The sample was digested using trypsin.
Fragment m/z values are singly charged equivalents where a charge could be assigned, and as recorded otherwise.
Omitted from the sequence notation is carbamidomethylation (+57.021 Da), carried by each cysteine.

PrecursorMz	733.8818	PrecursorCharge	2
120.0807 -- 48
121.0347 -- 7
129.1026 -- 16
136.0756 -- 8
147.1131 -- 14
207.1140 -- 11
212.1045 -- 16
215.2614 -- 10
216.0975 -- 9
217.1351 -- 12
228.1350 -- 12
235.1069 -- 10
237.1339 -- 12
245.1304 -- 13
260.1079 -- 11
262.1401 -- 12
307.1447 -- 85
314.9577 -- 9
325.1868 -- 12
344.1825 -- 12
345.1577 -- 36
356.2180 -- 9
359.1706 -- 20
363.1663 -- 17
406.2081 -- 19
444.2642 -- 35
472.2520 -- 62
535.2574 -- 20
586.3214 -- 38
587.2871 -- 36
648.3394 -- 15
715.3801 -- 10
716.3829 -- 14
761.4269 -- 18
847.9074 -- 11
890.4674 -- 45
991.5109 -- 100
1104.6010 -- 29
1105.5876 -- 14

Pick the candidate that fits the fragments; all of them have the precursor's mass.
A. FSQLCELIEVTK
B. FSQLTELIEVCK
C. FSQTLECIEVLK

Option B: FSQLTELIEVCK. Matched b and y ions by option: 5 for A, 11 for B and 6 for C.

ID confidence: confident, 99%
Fragment annotation: 147.1131 [y1]; 307.1447 [y2]; 406.2081 [y3]; 535.2574 [y4]; 648.3394 [y5]; 761.4269 [y6]; 890.4674 [y7]; 991.5109 [y8]; 1104.6010 [y9]; 235.1069 [b2]; 363.1663 [b3]; 129.1026 [y1-H2O]; 345.1577 [b3-H2O]; 207.1140 [a2]; 216.0975 [SQ internal]; 260.1079 [VC internal]; 344.1825 [LTE internal]; 356.2180 [ELI internal]; 120.0807 [Imm-F]